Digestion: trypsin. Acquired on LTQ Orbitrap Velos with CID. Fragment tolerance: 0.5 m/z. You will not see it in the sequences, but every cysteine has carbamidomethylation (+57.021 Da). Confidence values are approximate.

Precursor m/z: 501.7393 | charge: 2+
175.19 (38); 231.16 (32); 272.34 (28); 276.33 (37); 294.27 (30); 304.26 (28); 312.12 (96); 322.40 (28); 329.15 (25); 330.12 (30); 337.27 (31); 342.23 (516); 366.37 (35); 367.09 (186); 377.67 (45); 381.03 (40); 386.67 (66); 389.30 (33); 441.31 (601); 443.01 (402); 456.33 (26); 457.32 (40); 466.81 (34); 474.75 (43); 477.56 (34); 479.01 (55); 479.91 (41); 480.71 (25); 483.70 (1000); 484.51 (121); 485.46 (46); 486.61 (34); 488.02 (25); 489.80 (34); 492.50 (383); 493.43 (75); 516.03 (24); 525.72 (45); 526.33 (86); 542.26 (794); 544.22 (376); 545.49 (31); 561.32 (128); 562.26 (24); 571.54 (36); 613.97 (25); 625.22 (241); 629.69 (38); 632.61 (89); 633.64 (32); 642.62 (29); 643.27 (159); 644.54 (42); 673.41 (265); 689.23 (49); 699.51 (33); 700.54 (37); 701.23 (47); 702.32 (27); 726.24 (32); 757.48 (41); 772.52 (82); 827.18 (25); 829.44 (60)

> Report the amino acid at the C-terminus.
H, that is, histidine.

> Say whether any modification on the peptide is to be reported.
No.

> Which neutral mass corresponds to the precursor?
Mass (neutral) 1001.464 Da, computed as (m/z − 1.00728) × 2.

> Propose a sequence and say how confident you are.
- ETVMTVWH	very high, 98%

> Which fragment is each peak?
y4 (542.26), y3 (441.31), y2 (342.23), precursor-H2O²⁺ (492.50), b5-H2O (544.22), y5 (673.41), b6-H2O (643.27), b3-H2O (312.12), y6 (772.52), b7-H2O (829.44), b2 (231.16)

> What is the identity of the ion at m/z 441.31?
m/z 441.31: y3, the last 3 residues (VWH), charge 1+.

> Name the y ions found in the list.
y2, y3, y4, y5 and y6.

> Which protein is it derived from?
Patulin synthase like protein (HYQ45_008904, A0A8I2ZLD1), residues 582 to 589 (not unique: other genes encoding it, 4).

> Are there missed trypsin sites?
No.